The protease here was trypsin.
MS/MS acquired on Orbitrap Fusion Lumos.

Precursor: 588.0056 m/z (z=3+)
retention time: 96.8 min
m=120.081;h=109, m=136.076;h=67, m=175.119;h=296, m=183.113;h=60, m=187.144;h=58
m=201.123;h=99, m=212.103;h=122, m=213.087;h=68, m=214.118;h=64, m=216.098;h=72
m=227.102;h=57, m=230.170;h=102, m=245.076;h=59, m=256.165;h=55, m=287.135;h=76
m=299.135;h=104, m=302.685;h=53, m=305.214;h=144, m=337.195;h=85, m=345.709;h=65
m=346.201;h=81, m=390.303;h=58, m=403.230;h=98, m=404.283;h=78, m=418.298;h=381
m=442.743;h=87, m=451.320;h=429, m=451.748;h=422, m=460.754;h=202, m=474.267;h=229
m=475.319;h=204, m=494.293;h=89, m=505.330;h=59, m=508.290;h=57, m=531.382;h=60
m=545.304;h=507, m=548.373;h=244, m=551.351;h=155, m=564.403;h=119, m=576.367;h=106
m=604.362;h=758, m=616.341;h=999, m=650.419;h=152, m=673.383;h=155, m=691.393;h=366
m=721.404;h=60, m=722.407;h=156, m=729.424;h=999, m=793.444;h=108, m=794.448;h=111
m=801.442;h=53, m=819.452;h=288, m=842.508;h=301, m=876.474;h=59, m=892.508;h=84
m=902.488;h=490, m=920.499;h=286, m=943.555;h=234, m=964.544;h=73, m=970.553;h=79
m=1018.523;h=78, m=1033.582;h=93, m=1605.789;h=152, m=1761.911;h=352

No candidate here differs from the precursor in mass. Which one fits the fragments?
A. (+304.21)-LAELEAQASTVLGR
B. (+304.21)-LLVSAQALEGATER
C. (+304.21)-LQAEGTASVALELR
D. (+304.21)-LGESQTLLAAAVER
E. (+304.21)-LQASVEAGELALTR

D - (+304.21)-LGESQTLLAAAVER.

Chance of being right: 0.99
Assignments: 175.119 y1, 214.118 internal AAA, 216.098 internal SQ, 256.165 internal LAA, 287.135 y2-NH3, 305.214 intact tag, 390.303 a1, 403.230 y3, 418.298 b1, 474.267 y4, 475.319 b2, 545.304 y5, 576.367 a3, 604.362 b3, 616.341 y6, 673.383 b4-H2O, 691.393 b4, 729.424 y7, 801.442 b5-H2O, 819.452 b5, 842.508 y8, 892.508 a6, 902.488 b6-H2O, 920.499 b6, 943.555 y9, 1033.582 b7